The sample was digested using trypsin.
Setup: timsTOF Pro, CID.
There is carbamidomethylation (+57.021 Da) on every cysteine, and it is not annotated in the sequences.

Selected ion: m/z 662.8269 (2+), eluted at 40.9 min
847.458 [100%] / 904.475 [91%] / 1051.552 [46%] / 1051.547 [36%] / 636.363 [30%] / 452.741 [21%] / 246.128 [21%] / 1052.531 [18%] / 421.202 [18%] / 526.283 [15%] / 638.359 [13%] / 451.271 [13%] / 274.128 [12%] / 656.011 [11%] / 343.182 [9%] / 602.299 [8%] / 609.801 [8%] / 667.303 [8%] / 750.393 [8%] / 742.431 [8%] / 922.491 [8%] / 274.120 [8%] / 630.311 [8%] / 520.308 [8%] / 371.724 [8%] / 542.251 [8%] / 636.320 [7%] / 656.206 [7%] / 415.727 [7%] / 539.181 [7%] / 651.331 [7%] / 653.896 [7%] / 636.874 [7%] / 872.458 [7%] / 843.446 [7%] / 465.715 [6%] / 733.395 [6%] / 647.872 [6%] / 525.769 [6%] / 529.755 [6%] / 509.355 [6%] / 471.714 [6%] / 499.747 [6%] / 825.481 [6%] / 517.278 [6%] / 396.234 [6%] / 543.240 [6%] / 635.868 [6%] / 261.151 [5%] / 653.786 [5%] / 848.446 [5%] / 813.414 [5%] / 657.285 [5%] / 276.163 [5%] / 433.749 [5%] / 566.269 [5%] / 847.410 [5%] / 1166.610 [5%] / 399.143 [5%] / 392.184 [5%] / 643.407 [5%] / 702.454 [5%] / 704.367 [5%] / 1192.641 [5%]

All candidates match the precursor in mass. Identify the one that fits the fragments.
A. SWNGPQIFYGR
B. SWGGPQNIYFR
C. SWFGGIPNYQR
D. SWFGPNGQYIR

The answer is D, SWFGPNGQYIR.

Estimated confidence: 99%
Interpreted peaks:
- a2, 246.128
- b2, 274.120
- y3, 451.271
- y8²⁺, 452.741
- y9²⁺, 526.283
- y6, 750.393
- y7, 847.458
- y8, 904.475
- y9, 1051.547